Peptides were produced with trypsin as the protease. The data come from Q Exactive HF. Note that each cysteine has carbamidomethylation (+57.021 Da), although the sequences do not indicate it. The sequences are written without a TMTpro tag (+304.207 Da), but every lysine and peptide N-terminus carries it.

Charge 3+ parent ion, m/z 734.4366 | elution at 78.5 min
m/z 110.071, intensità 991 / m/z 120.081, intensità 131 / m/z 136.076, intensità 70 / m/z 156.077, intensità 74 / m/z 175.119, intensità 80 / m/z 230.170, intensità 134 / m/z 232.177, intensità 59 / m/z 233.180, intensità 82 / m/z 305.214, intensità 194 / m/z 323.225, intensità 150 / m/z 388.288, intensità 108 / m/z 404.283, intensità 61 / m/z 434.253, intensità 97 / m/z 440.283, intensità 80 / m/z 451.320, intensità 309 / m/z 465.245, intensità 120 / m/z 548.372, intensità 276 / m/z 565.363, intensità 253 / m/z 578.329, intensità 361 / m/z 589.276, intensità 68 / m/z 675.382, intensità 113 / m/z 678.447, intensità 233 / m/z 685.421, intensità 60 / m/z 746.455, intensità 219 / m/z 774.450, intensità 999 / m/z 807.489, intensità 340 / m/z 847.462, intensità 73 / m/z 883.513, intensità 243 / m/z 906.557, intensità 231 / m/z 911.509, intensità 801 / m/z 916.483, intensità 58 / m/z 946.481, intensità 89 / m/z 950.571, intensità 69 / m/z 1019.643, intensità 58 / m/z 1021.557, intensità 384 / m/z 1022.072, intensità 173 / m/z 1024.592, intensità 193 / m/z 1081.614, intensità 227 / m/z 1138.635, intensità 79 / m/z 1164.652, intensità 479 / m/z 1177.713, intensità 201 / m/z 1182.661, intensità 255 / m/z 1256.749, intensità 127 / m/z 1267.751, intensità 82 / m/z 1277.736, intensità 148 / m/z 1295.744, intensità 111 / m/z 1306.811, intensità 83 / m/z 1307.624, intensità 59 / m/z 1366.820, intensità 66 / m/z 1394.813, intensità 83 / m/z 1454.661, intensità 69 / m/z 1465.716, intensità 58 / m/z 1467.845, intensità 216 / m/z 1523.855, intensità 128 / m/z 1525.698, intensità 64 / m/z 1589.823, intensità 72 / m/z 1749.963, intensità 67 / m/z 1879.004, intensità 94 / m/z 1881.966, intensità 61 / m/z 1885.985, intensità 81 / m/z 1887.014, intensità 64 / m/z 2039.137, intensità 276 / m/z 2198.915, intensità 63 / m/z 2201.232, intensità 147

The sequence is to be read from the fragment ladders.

The 3+ precursor ion, m/z 734.4366, has neutral mass 2200.288 Da.

y series (read from the C-terminus; start 19.018, water plus a proton):
y1 451.320: +432.302 = K(+304.21)
y2 565.363: +114.043 = N
y3 678.447: +113.084 = L/I
y4 807.489: +129.042 = E
y5 906.557: +99.068 = V
y6 1019.643: +113.086 = L/I
y8 1177.713: +158.070 = possibly A + S, or G + T (order not shown)
Remainder from the last y ion to MH+: 1023.58 = an unread stretch

Series: b; read from: N-terminus; start: a proton (1.007):
b1 465.245: +464.238 = C(+57.02) with the terminal +304.21
b2 578.329: +113.084 = L/I
b3 675.382: +97.053 = P
b4 774.450: +99.068 = V
b5 911.509: +137.059 = H
b6 1024.592: +113.083 = L/I
b7 1081.614: +57.022 = G
b8 1182.661: +101.047 = T
b9 1295.744: +113.083 = L/I
b10 1394.813: +99.069 = V
b11 1523.855: +129.042 = E
The whole peptide (MH+ - H2O) lies 659.43 above the last b ion, matching an unread stretch

The sequence assigned to this spectrum is CLPVHIGTLVELNK, and its computed mass is 2200.290 Da. The steps do not tell L from I, so the letters chosen there are not shown by the ladders.

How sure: 99%
Fragment matches:
H immonium	110.071
tag ion	305.214
y1+	451.320
b1+	465.245
y2+	565.363
b2+	578.329
b3+	675.382
y3+	678.447
a4+	746.455
b4+	774.450
y4+	807.489
a5+	883.513
y5+	906.557
b5+	911.509
y6+	1019.643
b6+	1024.592
b7+	1081.614
b8-H2O+	1164.652
y8+	1177.713
b8+	1182.661
a9+	1267.751
b9-H2O+	1277.736
b9+	1295.744
a10+	1366.820
b10+	1394.813
b11+	1523.855